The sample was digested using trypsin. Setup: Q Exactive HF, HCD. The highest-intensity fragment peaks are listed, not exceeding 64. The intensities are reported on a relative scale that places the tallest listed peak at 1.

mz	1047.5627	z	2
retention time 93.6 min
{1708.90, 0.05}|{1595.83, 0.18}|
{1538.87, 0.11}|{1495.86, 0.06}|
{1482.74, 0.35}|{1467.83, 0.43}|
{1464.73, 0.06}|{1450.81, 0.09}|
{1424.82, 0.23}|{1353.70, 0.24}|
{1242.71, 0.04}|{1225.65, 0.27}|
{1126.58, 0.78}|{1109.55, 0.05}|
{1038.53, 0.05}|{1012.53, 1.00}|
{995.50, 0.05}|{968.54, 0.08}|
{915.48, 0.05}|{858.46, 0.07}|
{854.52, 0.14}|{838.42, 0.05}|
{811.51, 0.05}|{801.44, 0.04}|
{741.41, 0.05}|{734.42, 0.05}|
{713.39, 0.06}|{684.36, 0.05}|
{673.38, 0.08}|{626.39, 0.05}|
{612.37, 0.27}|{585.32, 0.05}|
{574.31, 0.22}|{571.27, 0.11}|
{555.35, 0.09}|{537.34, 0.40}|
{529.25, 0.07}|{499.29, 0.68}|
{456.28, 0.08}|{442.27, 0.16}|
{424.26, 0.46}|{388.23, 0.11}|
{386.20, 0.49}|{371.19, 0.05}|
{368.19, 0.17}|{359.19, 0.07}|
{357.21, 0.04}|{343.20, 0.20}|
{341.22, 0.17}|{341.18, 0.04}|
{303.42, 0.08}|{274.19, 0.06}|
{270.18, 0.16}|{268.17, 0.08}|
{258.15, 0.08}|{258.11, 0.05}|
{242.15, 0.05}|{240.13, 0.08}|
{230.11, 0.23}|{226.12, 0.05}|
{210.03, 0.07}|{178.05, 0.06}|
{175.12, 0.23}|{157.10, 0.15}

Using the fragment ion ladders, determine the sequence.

Precursor at m/z 1047.5627 and 2+, hence neutral mass 2093.111 Da.

y series, reading in from the C-terminus, initial value water plus a proton (19.018):
y1 175.12: +156.10 = R
y2 274.19: +99.07 = V
y3 388.23: +114.04 = N
y4 574.31: +186.08 = W
y5 673.38: +99.07 = V
y6 801.44: +128.06 = Q
y7 858.46: +57.02 = G
y8 915.48: +57.02 = G
y9 1012.53: +97.05 = P
y10 1126.58: +114.05 = N
y11 1225.65: +99.07 = V
y12 1353.70: +128.05 = Q
y13 1482.74: +129.04 = E
y14 1595.83: +113.09 = L/I
From the last y ion to the intact peptide (MH+): 498.29 = a gap that this step does not resolve

Series: b; read from: N-terminus; start: a proton (1.007):
b(n) 157.10: +156.09 = a gap that could be R, or G + V
b(n) 258.15: +101.05 = T
b(n) 386.20: +128.05 = Q
b(n) 499.29: +113.09 = L/I
b(n) 612.37: +113.08 = L/I
b(n) 741.41: +129.04 = E
b(n) 968.54: +227.13 = a gap that could be A + R, or L/I + N, or Q + V

What the steps support is <156.09>TQLLEQVNPGGQVWNVR; they leave the rest open. Leu and Ile weigh the same, so both are written L.

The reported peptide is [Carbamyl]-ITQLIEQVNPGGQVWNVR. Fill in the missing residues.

[Carbamyl]-I weighs 156.090, for the gap of 156.09.
The peptide's calculated mass is 2093.102 Da.

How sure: very likely
Explained peaks:
- y9+, 1012.53
- y10+, 1126.58
- b4+, 499.29
- b3+, 386.20
- y13+, 1482.74
- y11+, 1225.65
- b5+, 612.37
- y12+, 1353.70
- internal TQ, 230.11
- y1+, 175.12
- y4+, 574.31
- internal TQL, 343.20
- y14+, 1595.83
- b3-H2O+, 368.19
- b1+, 157.10
- y3+, 388.23
- b8+, 968.54
- internal TQLI, 456.28
- b2-H2O+, 240.13
- y5+, 673.38
- b2+, 258.15
- y7+, 858.46
- y2+, 274.19
- y13-H2O+, 1464.73
- y10-NH3+, 1109.55
- internal EQ, 258.11
- y8+, 915.48
- internal QL, 242.15
- internal IEQ, 371.19
- y9-NH3+, 995.50
- b6+, 741.41
- y6+, 801.44